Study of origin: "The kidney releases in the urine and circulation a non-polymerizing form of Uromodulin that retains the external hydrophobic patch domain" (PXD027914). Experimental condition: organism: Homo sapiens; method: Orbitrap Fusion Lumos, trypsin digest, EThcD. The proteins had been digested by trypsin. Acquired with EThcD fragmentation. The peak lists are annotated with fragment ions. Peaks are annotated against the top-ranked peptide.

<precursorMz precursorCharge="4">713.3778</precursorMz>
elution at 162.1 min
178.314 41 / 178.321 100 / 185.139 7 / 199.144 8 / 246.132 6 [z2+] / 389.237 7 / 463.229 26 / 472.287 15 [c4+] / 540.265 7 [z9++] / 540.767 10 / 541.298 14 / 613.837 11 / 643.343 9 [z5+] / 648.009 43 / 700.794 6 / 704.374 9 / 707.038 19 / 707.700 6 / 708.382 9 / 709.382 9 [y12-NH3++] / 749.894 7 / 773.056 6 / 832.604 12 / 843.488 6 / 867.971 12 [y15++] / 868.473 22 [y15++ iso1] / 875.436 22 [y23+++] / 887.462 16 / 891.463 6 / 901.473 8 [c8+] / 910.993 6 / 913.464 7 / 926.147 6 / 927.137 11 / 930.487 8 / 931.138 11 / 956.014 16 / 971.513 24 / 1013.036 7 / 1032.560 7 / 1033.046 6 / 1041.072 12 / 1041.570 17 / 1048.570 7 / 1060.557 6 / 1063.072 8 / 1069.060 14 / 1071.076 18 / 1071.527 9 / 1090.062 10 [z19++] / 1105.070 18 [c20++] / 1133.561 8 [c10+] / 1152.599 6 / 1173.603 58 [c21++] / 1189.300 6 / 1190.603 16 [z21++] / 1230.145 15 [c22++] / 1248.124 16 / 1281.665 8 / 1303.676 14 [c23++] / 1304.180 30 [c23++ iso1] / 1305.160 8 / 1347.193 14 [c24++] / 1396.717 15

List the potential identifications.
LLNNSNDLMTSVNLLLHNANHLFSR (0.90)

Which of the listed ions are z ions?
z2, z5, z9, z19 and z21.

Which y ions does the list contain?
y15 and y23.